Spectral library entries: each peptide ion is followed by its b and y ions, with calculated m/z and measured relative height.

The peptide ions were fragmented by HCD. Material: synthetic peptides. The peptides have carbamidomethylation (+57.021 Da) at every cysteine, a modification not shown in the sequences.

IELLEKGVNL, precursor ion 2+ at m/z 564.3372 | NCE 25
- (132.102 4) y1
- (243.134 93) b2
- (246.145 13) y2
- (345.213 1) y3
- (356.218 27) b3
- (386.732 1) y7 2+
- (402.235 1) y4
- (443.274 7) y8 2+
- (469.302 5) b4
- (498.790 8) b9 2+
- (507.795 3) y9 2+
- (530.330 9) y5
- (598.345 3) b5
- (659.372 30) y6
- (726.440 1) b6
- (772.456 39) y7
- (783.461 3) b7
- (882.529 20) b8
- (885.540 100) y8
- (996.572 10) b9
- (1014.583 20) y9

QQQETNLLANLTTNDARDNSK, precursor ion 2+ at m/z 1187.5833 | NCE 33
- (257.124 24) b2
- (348.188 10) y3
- (619.316 11) y5
- (690.353 74) y6
- (805.380 16) y7
- (919.423 13) y8
- (930.974 15) y17 2+
- (1020.470 24) y9
- (1059.525 18) y19 2+
- (1114.531 13) b20 2+
- (1121.518 49) y10
- (1234.602 42) y11
- (1348.645 61) y12
- (1419.682 100) y13
- (1532.766 74) y14
- (1645.850 20) y15
- (1759.893 24) y16
- (1860.941 23) y17
- (1989.984 16) y18

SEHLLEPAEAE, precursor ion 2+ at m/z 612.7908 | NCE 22
- (148.060 40) y1
- (217.082 1) b2
- (219.098 92) y2
- (348.140 11) y3
- (354.141 3) b3
- (403.706 4) b7 2+
- (419.177 2) y4
- (439.224 11) b8 2+
- (467.225 8) b4
- (503.746 82) b9 2+
- (516.230 56) y5
- (539.264 100) b10 2+
- (580.309 20) b5
- (645.273 8) y6
- (709.352 87) b6
- (758.357 1) y7
- (806.404 3) b7
- (871.441 1) y8
- (877.441 24) b8
- (1006.484 83) b9
- (1008.500 1) y9
- (1077.521 31) b10